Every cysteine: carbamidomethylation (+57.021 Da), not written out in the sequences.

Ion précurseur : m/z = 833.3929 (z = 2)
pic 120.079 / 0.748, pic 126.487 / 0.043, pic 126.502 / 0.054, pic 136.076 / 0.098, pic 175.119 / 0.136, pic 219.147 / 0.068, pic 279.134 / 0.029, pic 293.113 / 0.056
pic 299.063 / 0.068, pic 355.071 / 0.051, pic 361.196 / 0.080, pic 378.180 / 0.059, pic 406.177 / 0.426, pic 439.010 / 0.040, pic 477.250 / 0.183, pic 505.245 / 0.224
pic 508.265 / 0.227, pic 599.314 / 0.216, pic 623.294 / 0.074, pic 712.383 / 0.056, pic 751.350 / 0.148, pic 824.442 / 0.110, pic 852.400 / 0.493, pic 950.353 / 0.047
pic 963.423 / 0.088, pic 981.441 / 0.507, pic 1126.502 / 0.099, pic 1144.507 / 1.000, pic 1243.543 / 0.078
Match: QFFVYETQDFWR, 99%
Modified residues: none; Chemical formula: C81H104N18O21; Monoisotopic mass: 1664.7623 Da; Precursor error: +5.3 ppm; Cleavages seen: 8 of 11; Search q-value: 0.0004; Species: Sordaria macrospora
Peaks accounted for: imm(F) 120.079, imm(Y) 136.076, y1 175.119, internal YE 293.113, y2 361.196, b3-NH3 406.177, b4-NH3 505.245, y3 508.265, y4 623.294, y5 751.350, y6 852.400, y7-H2O 963.423, y7 981.441, y8-H2O 1126.502, y8 1144.507

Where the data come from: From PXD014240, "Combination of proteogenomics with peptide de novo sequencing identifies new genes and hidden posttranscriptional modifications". The sample material stems from Sordaria macrospora. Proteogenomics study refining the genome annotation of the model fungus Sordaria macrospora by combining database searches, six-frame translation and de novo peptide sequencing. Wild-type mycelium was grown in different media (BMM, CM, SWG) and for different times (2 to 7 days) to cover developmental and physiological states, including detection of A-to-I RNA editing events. The sample: strain: R19027 (wild type); genotype: wild type; genome: PRJNA391581; material: mycelium; time: 7 days; medium: BMM liquid medium; method: trypsin digestion, pH 8. Cleaved with trypsin.